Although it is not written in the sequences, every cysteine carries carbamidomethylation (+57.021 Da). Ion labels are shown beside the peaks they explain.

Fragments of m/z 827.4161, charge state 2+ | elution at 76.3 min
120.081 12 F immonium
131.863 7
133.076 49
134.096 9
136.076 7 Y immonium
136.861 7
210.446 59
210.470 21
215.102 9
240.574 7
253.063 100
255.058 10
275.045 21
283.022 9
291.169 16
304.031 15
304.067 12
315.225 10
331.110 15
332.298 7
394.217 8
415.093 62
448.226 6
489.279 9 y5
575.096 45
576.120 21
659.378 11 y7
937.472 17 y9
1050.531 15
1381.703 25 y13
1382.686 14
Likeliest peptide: GSQPSFLYDAVLGGSR (fairly high, 90%)
Modifications: none
Molecular formula: C73H112N20O24
Mass error: +1.1 ppm
Matched intensity: 13%
Backbone bonds with an ion: 4 of 15
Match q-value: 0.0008
Protein match: AMP-binding enzyme domain-containing protein (TGME49_310150, A0A125YU48)
Location: 511-526
Neutral mass: 1652.818 Da
Order not fixed by the main ion series: G1-Q3, P4-L7, Y8-D9, A10-V11, L12-R16

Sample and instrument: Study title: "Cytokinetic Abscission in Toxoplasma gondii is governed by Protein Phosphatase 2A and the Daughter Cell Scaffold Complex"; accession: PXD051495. The sample under study is from Toxoplasma gondii. The study characterizes a predicted protein phosphatase 2A complex (PP2A-2) and Daughter Cell Scaffold proteins needed for cytokinetic abscission in Toxoplasma gondii tachyzoites. Co-immunoprecipitation of epitope-tagged PP2A-A2 (myc) and PP2A-C2 (Ty) from conditional knockdown strains, with the parental DiCre strain as control, was analysed by mass spectrometry to find interacting partners, in one biological replicate; the soluble input fraction was also analysed. The digestion used trypsin. MS instrument: Q Exactive HF.